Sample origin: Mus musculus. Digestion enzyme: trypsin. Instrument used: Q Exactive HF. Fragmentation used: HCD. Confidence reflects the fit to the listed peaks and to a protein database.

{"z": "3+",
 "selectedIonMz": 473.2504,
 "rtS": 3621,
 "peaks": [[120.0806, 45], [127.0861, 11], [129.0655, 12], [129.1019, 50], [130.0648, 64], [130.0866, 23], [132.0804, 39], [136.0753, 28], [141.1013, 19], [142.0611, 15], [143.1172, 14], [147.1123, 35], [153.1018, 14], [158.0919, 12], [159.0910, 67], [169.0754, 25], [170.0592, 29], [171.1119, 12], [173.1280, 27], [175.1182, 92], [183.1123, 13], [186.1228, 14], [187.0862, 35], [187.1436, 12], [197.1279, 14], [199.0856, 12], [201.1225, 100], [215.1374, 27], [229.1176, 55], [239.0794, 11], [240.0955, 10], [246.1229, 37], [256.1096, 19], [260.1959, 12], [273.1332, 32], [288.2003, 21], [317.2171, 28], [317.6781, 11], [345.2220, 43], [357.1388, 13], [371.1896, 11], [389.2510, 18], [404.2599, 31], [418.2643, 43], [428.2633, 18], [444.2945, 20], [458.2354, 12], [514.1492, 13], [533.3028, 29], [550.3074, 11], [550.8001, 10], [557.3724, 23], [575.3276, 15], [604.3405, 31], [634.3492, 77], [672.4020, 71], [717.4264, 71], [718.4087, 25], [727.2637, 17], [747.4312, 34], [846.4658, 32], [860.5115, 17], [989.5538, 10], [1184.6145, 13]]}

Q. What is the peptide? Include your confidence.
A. NWQELLTETKR
Confidence: secure, 99%
Runners-up: none in contention

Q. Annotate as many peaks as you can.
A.
158.0919	y1-NH3
159.0910	immonium W
175.1182	y1
273.1332	a2
317.6781	y5++
371.1896	internal QEL
404.2599	y3
533.3028	y4
550.3074	y9-H2O++
550.8001	y9-NH3++
634.3492	y5
747.4312	y6
860.5115	y7
989.5538	y8
Another precursor seems to contribute: VELWTGIK [z=2] - y1 147.1123, b2 229.1176, y2 260.1959, y3 317.2171, y4 418.2643, y5 604.3405, y6 717.4264, y7 846.4658